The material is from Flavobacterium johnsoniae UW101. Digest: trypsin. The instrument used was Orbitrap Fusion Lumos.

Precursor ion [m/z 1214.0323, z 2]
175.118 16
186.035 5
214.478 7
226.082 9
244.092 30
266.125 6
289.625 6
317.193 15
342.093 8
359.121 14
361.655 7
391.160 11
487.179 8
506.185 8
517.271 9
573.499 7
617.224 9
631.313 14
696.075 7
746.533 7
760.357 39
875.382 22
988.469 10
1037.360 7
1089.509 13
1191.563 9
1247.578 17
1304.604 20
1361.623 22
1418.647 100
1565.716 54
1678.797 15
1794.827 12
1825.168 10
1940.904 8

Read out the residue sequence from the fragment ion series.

Precursor m/z 1214.0323 at 2+ works out to 2426.050 Da neutral mass.

We read the y series from the C-terminus, starting from water plus a proton (19.018):
y1 175.118: +156.100 = R
y3 317.193: +142.075 = a mass that would fit A + A
y5 517.271: +200.078 = a gap that may be A + E (this step gives no order)
y6 631.313: +114.042 = N
y7 760.357: +129.044 = E
y8 875.382: +115.025 = D
y9 988.469: +113.087 = L/I
y10 1089.509: +101.040 = T
y12 1247.578: +158.069 = a gap that may be A + S, or G + T (this step gives no order)
y13 1304.604: +57.026 = G
y14 1361.623: +57.019 = G
y15 1418.647: +57.024 = G
y16 1565.716: +147.069 = F
y17 1678.797: +113.081 = L/I
y19 1940.904: +262.107 = a gap that may be D + F (this step gives no order)
Gap between the last y ion and the whole peptide (MH+): 486.15 = an unread stretch

b series, reading in from the N-terminus, initial value a proton (1.007):
b2 244.092: +243.085 = a gap that may be D + Q, or E + N, or G + W (this step gives no order)
b3 359.121: +115.029 = D
b4 487.179: +128.058 = Q

What the steps support is {243.085}DQ{262.107}LFGGG{158.069}TLDEN{200.078}{142.075}R; they leave the rest open. L stands for leucine or isoleucine, which have the same mass.

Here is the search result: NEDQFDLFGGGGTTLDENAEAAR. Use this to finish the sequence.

243.085 Da is NE, whose residues add up to 243.086.
262.107 Da is FD, whose residues add up to 262.095.
158.069 Da is GT, whose residues add up to 158.069.
200.078 Da is AE, whose residues add up to 200.080.
142.075 Da is AA, whose residues add up to 142.074.
The whole peptide comes to 2426.062 Da, against 2426.050 measured.

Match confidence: 0.99
Labelled peaks: 175.118 y1, 317.193 y3, 517.271 y5, 631.313 y6, 760.357 y7, 875.382 y8, 988.469 y9, 1089.509 y10, 1247.578 y12, 1304.604 y13, 1361.623 y14, 1418.647 y15, 1565.716 y16, 1678.797 y17, 1940.904 y19, 244.092 b2, 359.121 b3, 487.179 b4, 226.082 b2-H2O, 342.093 b3-NH3, 617.224 b5-NH3, 391.160 DQF internal, 506.185 DQFD internal